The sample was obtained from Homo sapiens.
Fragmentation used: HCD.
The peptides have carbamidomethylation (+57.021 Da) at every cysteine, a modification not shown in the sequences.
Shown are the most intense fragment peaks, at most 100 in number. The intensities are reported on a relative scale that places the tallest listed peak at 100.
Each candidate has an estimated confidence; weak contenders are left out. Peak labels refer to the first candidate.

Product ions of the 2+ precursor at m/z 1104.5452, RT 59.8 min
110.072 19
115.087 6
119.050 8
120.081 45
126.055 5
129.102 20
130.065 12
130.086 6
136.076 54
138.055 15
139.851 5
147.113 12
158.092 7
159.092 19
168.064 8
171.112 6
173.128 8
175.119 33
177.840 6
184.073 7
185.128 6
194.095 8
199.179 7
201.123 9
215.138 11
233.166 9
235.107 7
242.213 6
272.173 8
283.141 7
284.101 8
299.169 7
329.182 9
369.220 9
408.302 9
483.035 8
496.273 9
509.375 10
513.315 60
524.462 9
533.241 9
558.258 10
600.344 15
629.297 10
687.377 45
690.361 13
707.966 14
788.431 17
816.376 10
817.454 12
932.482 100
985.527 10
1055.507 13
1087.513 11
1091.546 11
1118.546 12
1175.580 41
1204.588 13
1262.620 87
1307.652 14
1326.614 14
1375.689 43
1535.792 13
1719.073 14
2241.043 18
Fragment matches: 175.119 y1 +R; 513.315 y4 +PQL; 600.344 y5 +S; 687.377 y6 +S; 788.431 y7 +T; 932.482 y9 +GS; 1118.546 y10 +W; 1175.580 y11 +G; 1262.620 y12 +S; 1375.689 y13 +I; 158.092 y1-NH3; 115.087 a1; 173.128 int. IS-CO; 201.123 int. IS; 159.092 imm(W)
Sequence: [Carbamyl]-VTAGTSCLISGWGSTSSPQLR
ID confidence: 90%
Molecular formula: C92H150N28O33S
Calculated monoisotopic mass: 2207.0641 Da
Precursor error: +5.3 ppm
Intensity explained: 46%
Backbone bonds with an ion: 10 of 20
Organism: Homo sapiens
Stretches of unproven order: V1-L8, G13-S14, P18-L20